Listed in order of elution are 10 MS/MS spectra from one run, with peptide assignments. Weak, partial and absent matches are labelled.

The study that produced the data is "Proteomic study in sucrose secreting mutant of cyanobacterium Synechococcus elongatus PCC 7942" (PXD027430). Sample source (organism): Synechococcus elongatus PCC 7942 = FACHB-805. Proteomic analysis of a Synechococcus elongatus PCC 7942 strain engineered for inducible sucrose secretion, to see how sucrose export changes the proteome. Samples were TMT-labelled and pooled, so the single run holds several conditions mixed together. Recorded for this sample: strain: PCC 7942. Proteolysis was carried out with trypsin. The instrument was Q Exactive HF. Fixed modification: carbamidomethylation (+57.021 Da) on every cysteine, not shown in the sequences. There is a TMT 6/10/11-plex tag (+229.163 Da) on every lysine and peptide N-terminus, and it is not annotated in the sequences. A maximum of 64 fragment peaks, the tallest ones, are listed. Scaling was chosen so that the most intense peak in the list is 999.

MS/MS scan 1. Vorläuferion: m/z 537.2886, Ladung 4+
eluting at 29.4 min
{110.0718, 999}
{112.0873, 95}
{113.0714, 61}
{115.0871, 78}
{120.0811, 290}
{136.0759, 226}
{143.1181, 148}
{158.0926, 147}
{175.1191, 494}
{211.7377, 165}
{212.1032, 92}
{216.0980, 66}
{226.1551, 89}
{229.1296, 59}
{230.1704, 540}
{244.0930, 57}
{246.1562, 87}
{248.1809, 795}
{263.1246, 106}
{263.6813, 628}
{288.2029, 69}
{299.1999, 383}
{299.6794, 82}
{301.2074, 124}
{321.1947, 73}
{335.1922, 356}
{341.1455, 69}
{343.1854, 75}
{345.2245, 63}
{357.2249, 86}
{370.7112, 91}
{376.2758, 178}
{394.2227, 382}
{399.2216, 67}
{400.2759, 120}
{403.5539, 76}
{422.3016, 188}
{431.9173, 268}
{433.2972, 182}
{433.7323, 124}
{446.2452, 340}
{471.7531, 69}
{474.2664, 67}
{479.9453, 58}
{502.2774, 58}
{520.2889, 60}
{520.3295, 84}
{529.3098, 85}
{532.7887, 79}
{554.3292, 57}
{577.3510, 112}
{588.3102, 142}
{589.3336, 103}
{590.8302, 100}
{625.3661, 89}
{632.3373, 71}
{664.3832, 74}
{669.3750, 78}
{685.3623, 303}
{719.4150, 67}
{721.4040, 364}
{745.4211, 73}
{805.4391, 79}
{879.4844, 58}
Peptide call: TDHRDPLLFHPNEVAR
P(correct): 99%
Assigned peaks: 110.0718 immonium H | 230.1704 cleaved tag | 175.1191 y1 | 446.2452 b2 | 685.3623 y6 | 120.0811 immonium F | 158.0926 y1-NH3 | 588.3102 y5 | 589.3336 b8++ | 112.0873 immonium R-NH3 | 246.1562 y2 | 532.7887 b7++ | 343.1854 y6++ | 341.1455 int(PNE) | 399.2216 y10+++ | 474.2664 y4 | 345.2245 y3 | 229.1296 y2-NH3

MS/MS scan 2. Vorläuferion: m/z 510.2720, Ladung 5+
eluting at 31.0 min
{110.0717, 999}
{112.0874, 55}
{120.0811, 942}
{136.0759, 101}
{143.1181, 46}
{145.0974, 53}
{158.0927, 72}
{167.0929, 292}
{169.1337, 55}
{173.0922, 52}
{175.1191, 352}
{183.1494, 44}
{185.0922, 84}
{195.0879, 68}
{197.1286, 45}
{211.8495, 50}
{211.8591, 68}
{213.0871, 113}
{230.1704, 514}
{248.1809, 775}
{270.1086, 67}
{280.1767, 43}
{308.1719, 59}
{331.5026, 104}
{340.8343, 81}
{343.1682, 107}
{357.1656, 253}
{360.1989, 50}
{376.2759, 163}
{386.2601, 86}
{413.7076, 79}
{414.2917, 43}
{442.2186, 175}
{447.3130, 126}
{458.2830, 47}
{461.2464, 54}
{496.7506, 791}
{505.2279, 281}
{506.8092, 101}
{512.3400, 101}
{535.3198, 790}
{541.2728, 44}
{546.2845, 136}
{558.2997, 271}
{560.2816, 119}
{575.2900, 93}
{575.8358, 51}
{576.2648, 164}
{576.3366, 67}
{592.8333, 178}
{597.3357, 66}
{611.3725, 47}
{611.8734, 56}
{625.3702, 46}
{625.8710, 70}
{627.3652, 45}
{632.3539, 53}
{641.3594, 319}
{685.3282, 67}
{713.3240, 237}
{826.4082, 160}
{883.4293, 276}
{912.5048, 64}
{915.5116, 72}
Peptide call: CDAHLGHVFPDGPKPTGQR
P(correct): 99%
Assigned peaks: 110.0717 immonium H | 120.0811 immonium F | 535.3198 y8++ | 230.1704 cleaved tag | 175.1191 y1 | 641.3594 y10++ | 167.0929 int(GH-CO) | 505.2279 b2 | 883.4293 b6 | 558.2997 y5 | 357.1656 b4++ | 713.3240 b4 | 592.8333 y9++ | 442.2186 b6++ | 576.2648 b3 | 826.4082 b5 | 560.2816 b8++ | 213.0871 int(PD) | 512.3400 int(GPK) | 506.8092 y7++ | 185.0922 int(PD-CO) | 340.8343 b7+++ | 413.7076 b5++ | 158.0927 y1-NH3 | 195.0879 int(GH) | 270.1086 int(PDG) | 685.3282 a4 | 308.1719 int(HLG) | 112.0874 immonium R-NH3 | 461.2464 y4 | 632.3539 y10-H2O++ | 360.1989 y3 | 458.2830 y6++ | 627.3652 int(DGPK) | 541.2728 y5-NH3

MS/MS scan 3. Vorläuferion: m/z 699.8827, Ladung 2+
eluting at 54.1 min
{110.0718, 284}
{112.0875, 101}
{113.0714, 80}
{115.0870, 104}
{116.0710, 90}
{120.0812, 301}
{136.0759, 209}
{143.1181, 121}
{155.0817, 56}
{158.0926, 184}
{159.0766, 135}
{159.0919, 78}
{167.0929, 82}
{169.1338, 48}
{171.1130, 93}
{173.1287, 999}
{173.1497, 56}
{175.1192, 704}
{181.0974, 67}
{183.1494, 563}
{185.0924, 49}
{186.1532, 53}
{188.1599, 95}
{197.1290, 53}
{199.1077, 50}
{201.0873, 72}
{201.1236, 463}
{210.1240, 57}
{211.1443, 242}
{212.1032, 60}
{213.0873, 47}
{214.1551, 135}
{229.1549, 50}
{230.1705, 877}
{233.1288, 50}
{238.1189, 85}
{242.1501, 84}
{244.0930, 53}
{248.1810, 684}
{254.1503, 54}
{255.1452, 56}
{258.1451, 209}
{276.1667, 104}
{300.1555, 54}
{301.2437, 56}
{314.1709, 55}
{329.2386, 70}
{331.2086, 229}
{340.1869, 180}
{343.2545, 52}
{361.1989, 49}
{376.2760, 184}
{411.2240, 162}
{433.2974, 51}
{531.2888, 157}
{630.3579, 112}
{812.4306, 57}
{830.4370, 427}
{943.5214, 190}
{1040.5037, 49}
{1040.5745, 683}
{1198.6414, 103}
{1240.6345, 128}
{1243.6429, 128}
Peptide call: AAGIPNDNIER
P(correct): 60%
Assigned peaks: 230.1705 cleaved tag | 175.1192 y1 | 158.0926 y1-NH3 | 531.2888 y4 | 112.0875 immonium R-NH3

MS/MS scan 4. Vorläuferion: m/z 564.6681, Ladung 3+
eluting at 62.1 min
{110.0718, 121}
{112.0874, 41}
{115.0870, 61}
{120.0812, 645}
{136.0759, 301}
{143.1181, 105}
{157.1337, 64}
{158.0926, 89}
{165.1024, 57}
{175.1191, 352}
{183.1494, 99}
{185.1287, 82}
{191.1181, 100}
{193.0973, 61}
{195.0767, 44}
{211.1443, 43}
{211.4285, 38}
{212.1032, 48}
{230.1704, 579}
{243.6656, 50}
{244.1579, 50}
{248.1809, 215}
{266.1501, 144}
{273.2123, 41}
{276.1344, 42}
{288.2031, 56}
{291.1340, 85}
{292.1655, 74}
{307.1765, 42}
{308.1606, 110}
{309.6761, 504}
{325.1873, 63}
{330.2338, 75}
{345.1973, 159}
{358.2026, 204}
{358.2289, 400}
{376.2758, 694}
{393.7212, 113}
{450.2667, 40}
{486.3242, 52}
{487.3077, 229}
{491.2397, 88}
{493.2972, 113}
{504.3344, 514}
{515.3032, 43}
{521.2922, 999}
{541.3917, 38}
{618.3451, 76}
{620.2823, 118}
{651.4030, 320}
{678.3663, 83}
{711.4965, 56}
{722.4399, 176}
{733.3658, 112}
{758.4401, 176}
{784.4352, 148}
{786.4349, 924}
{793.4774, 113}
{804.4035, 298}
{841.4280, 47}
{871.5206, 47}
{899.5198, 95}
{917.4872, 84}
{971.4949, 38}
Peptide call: QYPPAIAAFQK
P(correct): 99%
Assigned peaks: 521.2922 b2 | 786.4349 b5 | 376.2758 y1 | 120.0812 immonium F | 230.1704 cleaved tag | 504.3344 y2 | 358.2289 b1 | 651.4030 y3 | 136.0759 immonium Y | 487.3077 y2-NH3 | 722.4399 y4 | 758.4401 a5 | 266.1501 int(PPA) | 493.2972 a2 | 793.4774 y5 | 899.5198 b6 | 185.1287 int(AI) | 618.3451 b3 | 330.2338 a1 | 157.1337 int(AI-CO) | 486.3242 y2-H2O | 244.1579 y2-NH3++ | 871.5206 a6 | 276.1344 int(FQ)

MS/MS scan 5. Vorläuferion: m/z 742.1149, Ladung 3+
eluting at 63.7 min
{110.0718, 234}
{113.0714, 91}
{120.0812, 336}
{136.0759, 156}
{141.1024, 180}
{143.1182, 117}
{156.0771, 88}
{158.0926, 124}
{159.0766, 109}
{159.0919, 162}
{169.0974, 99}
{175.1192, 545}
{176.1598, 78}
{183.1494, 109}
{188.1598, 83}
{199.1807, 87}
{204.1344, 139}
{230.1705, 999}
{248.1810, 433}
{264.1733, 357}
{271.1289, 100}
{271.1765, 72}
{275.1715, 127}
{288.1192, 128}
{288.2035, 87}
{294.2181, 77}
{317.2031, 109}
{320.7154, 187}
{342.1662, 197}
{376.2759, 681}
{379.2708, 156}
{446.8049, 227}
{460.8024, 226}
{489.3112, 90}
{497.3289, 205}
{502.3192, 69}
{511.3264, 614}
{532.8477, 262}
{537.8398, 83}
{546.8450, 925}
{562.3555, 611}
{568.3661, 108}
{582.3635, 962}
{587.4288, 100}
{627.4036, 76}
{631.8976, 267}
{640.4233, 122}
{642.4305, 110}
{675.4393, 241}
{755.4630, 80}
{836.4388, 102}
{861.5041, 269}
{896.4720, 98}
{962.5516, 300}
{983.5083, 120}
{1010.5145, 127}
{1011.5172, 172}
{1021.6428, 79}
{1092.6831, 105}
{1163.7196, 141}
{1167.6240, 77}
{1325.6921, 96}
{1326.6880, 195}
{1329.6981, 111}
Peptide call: KLGYTAAVTGELWK
P(correct): 99%
Assigned peaks: 230.1705 cleaved tag | 582.3635 b7++ | 546.8450 b6++ | 376.2759 y1 | 511.3264 b5++ | 562.3555 y2 | 962.5516 y6 | 861.5041 y5 | 631.8976 b8++ | 675.4393 y3 | 460.8024 b4++ | 159.0919 immonium W | 136.0759 immonium Y | 379.2708 b3++ | 1163.7196 b7 | 288.1192 int(TGE) | 159.0766 int(TG) | 1092.6831 b6 | 587.4288 b1 | 537.8398 b6-H2O++ | 1021.6428 b5 | 294.2181 b1++ | 502.3192 b5-H2O++

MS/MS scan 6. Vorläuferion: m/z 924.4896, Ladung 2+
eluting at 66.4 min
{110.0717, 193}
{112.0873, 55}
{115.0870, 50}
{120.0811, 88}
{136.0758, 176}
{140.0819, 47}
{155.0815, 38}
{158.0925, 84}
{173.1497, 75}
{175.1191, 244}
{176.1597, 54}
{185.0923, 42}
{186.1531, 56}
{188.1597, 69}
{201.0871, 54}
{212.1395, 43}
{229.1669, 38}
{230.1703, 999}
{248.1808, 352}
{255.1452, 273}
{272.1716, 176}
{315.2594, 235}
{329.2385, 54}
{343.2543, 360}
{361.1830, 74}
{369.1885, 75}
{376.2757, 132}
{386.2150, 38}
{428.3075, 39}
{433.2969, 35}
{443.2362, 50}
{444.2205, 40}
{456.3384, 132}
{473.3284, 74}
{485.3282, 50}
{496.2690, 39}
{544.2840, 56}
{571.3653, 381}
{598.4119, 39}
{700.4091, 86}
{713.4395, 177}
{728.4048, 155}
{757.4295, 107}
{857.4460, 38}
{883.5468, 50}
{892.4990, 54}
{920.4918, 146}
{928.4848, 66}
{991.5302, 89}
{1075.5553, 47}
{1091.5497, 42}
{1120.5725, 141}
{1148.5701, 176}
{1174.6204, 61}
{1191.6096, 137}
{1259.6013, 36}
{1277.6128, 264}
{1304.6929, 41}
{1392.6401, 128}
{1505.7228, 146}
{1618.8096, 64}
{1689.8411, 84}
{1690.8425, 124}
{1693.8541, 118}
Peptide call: LLDEGYAEAITGNPR
P(correct): 99%
Assigned peaks: 230.1703 cleaved tag | 571.3653 b3 | 343.2543 b1 | 255.1452 y2-NH3 | 1277.6128 y12 | 175.1191 y1 | 315.2594 a1 | 1148.5701 y11 | 272.1716 y2 | 136.0758 immonium Y | 728.4048 y7 | 1505.7228 y14 | 920.4918 b6 | 1120.5725 b8 | 1191.6096 b9 | 456.3384 b2 | 1392.6401 y13 | 757.4295 b5 | 991.5302 b7 | 700.4091 b4 | 158.0925 y1-NH3 | 369.1885 y3-NH3 | 928.4848 y9 | 544.2840 y5 | 112.0873 immonium R-NH3 | 892.4990 a6 | 201.0871 int(AE) | 443.2362 y4 | 1091.5497 y10 | 1304.6929 b10 | 386.2150 y3 | 857.4460 y8 | 1259.6013 y12-H2O

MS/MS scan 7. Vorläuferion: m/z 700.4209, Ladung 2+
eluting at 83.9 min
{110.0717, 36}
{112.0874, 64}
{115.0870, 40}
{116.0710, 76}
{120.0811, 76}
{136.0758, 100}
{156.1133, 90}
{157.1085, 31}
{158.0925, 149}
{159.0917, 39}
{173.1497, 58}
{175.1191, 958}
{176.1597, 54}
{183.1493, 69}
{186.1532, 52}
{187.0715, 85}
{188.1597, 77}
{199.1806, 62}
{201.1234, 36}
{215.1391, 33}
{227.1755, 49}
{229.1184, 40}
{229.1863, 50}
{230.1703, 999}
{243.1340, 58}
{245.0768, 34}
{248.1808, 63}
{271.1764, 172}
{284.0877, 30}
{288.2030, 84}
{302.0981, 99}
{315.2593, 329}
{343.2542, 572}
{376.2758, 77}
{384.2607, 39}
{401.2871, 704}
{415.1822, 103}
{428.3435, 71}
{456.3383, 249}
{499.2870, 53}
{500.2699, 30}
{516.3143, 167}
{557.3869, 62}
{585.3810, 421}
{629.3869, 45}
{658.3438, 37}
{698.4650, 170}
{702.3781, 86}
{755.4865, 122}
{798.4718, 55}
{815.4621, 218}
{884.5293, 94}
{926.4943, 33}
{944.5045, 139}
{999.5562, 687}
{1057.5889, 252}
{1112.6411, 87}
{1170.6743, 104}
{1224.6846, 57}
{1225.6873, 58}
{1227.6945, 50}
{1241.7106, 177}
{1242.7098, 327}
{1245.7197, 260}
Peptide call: LIELGEDILR
P(correct): 99%
Assigned peaks: 230.1703 cleaved tag | 175.1191 y1 | 401.2871 y3 | 999.5562 b7 | 343.2542 b1 | 585.3810 b3 | 315.2593 a1 | 1057.5889 y9 | 456.3383 b2 | 815.4621 y7 | 271.1764 y2-NH3 | 698.4650 b4 | 516.3143 y4 | 158.0925 y1-NH3 | 944.5045 y8 | 755.4865 b5 | 415.1822 int(LGED) | 302.0981 int(GED) | 884.5293 b6 | 1112.6411 b8 | 702.3781 y6 | 187.0715 int(GE) | 288.2030 y2 | 428.3435 a2 | 112.0874 immonium R-NH3 | 557.3869 a3 | 199.1806 int(IL-CO) | 243.1340 int(IE) | 499.2870 y4-NH3 | 227.1755 int(IL) | 229.1184 int(DI) | 384.2607 y3-NH3 | 201.1234 int(DI-CO) | 245.0768 int(ED) | 926.4943 y8-H2O | 215.1391 int(IE-CO) | 157.1085 y1-H2O | 284.0877 int(GED-H2O)

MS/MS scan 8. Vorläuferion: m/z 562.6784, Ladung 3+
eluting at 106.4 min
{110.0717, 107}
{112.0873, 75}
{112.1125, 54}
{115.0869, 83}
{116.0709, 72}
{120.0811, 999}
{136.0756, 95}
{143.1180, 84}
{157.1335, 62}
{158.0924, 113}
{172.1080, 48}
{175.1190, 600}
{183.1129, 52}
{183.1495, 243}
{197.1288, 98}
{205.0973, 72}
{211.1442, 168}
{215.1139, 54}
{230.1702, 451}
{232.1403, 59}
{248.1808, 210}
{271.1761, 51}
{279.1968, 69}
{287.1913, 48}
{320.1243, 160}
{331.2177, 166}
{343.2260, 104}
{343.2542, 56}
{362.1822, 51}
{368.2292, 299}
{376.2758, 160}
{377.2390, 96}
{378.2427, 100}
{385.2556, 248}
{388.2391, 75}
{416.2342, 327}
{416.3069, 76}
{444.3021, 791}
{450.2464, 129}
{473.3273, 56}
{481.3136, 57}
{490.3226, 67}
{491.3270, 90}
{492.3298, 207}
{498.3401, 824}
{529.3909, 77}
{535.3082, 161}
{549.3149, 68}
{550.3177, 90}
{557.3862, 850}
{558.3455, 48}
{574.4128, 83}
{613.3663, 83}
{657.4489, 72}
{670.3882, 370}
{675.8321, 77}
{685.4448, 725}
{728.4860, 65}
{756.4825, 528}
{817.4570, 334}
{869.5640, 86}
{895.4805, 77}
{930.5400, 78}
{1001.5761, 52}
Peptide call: TLIQALFGDLPIR
P(correct): 99%
Assigned peaks: 120.0811 immonium F | 557.3862 b3 | 498.3401 y4 | 444.3021 b2 | 685.4448 b4 | 175.1190 y1 | 756.4825 b5 | 230.1702 cleaved tag | 670.3882 y6 | 817.4570 y7 | 368.2292 y3-NH3 | 385.2556 y3 | 183.1495 int(LP-CO) | 211.1442 int(LP) | 331.2177 b1 | 320.1243 int(FGD) | 158.0924 y1-NH3 | 869.5640 b6 | 613.3663 y5 | 930.5400 y8 | 529.3909 a3 | 416.3069 a2 | 112.0873 immonium R-NH3 | 657.4489 a4 | 205.0973 int(FG) | 728.4860 a5 | 481.3136 y4-NH3 | 1001.5761 y9 | 271.1761 y2-NH3

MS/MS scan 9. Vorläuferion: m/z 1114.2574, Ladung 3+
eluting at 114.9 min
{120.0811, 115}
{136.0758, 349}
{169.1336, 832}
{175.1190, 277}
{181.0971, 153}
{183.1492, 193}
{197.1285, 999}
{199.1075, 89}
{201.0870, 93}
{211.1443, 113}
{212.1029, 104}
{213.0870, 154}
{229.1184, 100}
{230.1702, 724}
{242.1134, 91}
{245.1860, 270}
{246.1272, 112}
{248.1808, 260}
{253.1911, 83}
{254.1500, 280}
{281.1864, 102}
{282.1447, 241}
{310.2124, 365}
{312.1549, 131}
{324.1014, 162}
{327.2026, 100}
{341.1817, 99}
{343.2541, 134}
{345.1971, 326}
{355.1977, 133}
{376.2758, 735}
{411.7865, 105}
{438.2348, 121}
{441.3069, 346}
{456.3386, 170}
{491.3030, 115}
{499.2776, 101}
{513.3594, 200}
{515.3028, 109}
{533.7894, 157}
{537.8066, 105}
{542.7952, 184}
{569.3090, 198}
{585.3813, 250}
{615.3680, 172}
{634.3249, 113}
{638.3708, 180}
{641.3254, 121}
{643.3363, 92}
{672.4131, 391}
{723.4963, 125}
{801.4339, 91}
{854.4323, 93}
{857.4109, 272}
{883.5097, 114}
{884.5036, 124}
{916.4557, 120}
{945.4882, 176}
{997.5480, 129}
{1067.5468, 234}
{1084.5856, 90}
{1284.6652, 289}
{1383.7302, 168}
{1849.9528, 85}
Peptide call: LIESPNNSAEVYCLQPSGLTNAAAAVPVLL
P(correct): 90%
Assigned peaks: 230.1702 cleaved tag | 672.4131 b4 | 310.2124 int(PVL) | 136.0758 immonium Y | 441.3069 y4 | 1284.6652 b10 | 245.1860 y2 | 585.3813 b3 | 456.3386 b2 | 1383.7302 b11 | 343.2541 b1 | 355.1977 int(PSGL) | 997.5480 b7 | 883.5097 b6 | 242.1134 int(PSG) | 1084.5856 b8

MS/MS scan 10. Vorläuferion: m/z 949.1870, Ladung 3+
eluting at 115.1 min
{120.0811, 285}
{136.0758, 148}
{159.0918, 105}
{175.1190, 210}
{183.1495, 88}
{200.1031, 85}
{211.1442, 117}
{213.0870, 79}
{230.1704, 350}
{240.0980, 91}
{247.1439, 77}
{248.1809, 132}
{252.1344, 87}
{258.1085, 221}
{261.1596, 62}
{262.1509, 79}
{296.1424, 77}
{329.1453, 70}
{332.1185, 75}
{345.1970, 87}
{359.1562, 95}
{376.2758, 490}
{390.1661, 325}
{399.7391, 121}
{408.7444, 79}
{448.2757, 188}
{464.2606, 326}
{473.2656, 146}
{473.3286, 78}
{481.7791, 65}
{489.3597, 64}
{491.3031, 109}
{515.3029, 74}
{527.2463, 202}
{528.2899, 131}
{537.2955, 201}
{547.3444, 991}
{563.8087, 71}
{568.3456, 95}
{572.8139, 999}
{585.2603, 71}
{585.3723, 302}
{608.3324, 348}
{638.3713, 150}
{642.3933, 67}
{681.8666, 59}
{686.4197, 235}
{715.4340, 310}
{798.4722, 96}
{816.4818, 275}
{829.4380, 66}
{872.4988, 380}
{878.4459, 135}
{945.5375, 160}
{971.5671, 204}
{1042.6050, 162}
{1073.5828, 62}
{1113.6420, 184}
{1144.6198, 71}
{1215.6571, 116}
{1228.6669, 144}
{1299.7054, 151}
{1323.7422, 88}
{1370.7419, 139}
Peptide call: FAVPATEQAAFLAADAAVWTPLLSR
P(correct): 99%
Assigned peaks: 547.3444 b3 | 872.4988 y7 | 230.1704 cleaved tag | 715.4340 b5 | 585.3723 y5 | 120.0811 immonium F | 816.4818 b6 | 686.4197 y6 | 258.1085 int(EQ) | 175.1190 y1 | 971.5671 y8 | 527.2463 int(PATEQ) | 448.2757 b2 | 1113.6420 y10 | 1042.6050 y9 | 1299.7054 y12 | 1228.6669 y11 | 1370.7419 y13 | 211.1442 int(PL) | 1215.6571 b10 | 159.0918 immonium W | 798.4722 b6-H2O | 359.1562 int(TEQ) | 568.3456 y5-NH3 | 240.0980 int(EQ-H2O) | 183.1495 int(PL-CO) | 200.1031 int(QA) | 262.1509 y2 | 1144.6198 b9 | 329.1453 int(EQA) | 261.1596 int(FL) | 1073.5828 b8